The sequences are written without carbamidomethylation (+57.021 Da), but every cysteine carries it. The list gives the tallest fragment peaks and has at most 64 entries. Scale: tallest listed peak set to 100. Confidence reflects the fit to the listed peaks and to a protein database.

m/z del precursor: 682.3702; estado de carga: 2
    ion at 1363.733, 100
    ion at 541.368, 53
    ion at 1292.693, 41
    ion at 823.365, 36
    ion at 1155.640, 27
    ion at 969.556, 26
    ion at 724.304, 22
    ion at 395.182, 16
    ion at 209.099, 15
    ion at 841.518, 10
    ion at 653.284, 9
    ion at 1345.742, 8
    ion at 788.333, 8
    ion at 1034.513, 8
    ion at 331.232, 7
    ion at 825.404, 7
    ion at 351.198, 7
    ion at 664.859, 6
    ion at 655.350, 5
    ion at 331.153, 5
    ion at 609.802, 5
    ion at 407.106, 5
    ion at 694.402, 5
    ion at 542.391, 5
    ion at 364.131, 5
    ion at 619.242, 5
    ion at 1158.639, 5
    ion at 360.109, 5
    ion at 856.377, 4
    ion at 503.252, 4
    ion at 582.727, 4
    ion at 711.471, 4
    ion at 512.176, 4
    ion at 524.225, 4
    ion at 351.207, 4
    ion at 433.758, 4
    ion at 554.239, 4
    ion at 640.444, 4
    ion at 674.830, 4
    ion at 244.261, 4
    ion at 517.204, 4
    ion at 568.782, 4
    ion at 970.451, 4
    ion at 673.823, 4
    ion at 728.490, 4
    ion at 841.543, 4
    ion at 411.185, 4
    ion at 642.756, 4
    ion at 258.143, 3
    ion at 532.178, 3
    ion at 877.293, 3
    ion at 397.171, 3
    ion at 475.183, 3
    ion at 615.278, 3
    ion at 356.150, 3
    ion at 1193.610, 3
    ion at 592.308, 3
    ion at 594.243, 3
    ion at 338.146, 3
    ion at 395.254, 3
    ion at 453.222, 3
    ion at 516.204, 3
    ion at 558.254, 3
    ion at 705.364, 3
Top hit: AHWEEAVPLALK
Match probability: 99%
Mods: none | Formula: C64H98N16O17 | Calculated monoisotopic mass: 1362.7296 Da | Explained intensity: 61% | Observed mass: 1362.726 Da | Order not shown by the fragments: P8-L9, A10-K12
Ion assignments:
331.23 y(3)
541.37 y(5)
640.44 y(6)
711.47 y(7)
969.56 y(9)
1155.64 y(10)
1292.69 y(11)
209.10 b(2)
395.18 b(3)
524.23 b(4)
724.30 b(6)
823.37 b(7)
1363.73 prec
516.20 int WEEA

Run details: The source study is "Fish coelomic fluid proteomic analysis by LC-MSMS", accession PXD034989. Peptides were generated by digestion with trypsin. Recorded on timsTOF Pro.